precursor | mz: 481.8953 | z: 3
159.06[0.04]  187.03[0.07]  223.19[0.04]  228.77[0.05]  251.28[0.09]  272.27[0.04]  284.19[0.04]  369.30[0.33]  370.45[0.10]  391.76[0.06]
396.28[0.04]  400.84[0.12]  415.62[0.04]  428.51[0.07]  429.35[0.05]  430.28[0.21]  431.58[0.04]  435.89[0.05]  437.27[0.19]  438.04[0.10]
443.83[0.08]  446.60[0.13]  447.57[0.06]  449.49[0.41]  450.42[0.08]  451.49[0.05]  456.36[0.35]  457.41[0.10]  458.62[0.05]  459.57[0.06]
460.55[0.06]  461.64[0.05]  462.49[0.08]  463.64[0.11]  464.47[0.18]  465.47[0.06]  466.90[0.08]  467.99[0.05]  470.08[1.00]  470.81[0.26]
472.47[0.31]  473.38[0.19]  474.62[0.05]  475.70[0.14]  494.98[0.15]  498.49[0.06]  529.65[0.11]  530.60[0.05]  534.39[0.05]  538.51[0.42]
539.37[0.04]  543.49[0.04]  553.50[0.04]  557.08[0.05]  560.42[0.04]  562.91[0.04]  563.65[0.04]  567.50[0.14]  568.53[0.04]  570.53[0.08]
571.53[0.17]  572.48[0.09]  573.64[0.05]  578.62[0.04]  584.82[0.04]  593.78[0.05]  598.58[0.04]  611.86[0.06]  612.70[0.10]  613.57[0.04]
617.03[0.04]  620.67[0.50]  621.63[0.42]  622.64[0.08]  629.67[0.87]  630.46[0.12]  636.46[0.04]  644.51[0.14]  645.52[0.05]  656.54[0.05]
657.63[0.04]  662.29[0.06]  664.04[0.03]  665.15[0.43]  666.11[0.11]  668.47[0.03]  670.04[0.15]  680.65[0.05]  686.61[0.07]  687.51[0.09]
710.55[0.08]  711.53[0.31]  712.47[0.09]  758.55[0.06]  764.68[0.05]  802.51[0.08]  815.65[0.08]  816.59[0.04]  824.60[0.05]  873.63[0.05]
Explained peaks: y2 +PR = 272.27; y3 +P = 369.30; y4 +S = 456.36; y7++ +NDD = 400.84; y11++ = 629.67; y12++ +A = 665.15; y12+++ = 443.83; b4 = 430.28; b6 +LT = 644.51; b7 +N = 758.55; b8++ +D = 437.27; b9++ +D = 494.98; b10++ +S = 538.51; b3-H2O = 284.19; y3 M+1 = 370.45; y4 M+1 = 457.41; b6 M+1 = 645.52
Possible identities:
1) DADKLTNDDSPPR | 99%
Modifications: none; Elemental formula: C58H94N18O25; Theoretical neutral mass: 1442.6638 Da; Mass error: +0.2 ppm; Explained intensity: 30%; Bond coverage: 9 of 12; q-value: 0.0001; Protein match: Uncharacterized protein (SELMODRAFT_445928, D8SMD2); Residues: 109-121; Species: Selaginella moellendorffii; Stretches of unproven order: D3-K4, L5-T6, P12-R13

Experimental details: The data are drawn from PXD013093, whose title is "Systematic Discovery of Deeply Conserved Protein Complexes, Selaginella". organism=Selaginella moellendorffii. The sample: run type: fraction series; material: green tissue; extract: native protein extract, size exclusion chromatography; fraction: SEC fraction 26. Enzymatic digestion was performed using trypsin. Instrument | Orbitrap Fusion Lumos. Low-resolution MS/MS; allow 0.5 m/z on fragment masses.